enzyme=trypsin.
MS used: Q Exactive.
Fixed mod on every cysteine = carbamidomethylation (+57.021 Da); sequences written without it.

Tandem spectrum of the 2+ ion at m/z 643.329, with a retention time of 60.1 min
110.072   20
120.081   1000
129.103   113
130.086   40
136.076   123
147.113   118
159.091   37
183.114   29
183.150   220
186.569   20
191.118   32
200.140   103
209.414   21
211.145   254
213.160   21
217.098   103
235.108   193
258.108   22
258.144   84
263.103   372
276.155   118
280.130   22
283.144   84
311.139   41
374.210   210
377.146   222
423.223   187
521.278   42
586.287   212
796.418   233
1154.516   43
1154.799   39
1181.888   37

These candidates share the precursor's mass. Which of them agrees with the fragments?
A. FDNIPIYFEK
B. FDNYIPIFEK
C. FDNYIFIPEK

FDNIPIYFEK (A). Matched ions (b and y): 7 for A, 5 for B and 4 for C.

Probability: 0.99
What each peak is: 120.081 [Imm-F] | 129.103 [y1-H2O] | 130.086 [y1-NH3] | 136.076 [Imm-Y] | 147.113 [y1] | 183.150 [internal IP-CO] | 211.145 [internal IP] | 235.108 [a2] | 258.144 [y2-H2O] | 263.103 [b2] | 276.155 [y2] | 283.144 [internal YF-CO] | 311.139 [internal YF] | 374.210 [internal PIY] | 377.146 [b3] | 423.223 [y3] | 521.278 [internal PIYF] | 586.287 [y4] | 796.418 [y6]